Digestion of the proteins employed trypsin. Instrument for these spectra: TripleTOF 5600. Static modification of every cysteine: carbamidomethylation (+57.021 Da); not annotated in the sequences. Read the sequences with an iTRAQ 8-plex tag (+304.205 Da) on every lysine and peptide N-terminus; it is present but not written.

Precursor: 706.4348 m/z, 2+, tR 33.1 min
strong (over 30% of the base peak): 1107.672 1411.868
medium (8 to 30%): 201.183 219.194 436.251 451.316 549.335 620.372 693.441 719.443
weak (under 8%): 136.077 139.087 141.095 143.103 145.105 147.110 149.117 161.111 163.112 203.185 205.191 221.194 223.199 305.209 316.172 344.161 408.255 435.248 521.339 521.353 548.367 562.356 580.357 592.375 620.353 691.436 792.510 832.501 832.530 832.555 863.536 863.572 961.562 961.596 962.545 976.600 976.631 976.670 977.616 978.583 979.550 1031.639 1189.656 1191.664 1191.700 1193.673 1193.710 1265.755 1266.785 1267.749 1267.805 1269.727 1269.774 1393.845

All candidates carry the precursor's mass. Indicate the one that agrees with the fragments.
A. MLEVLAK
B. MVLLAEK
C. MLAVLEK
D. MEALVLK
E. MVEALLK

Option C.

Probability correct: 0.99
Fragment annotation: {"parent": 1411.868, "b(1)": 436.251, "b(4)": 719.443, "b(3)": 620.372, "b(2)": 549.335, "y(1)": 451.316, "y(3)": 693.441, "y(6)": 976.631, "y(4)": 792.510, "y(2)": 580.357, "intact tag": 305.209, "b(5)": 832.530, "b(6)": 961.562, "a(1)": 408.255, "a(2)": 521.339, "a(3)": 592.375}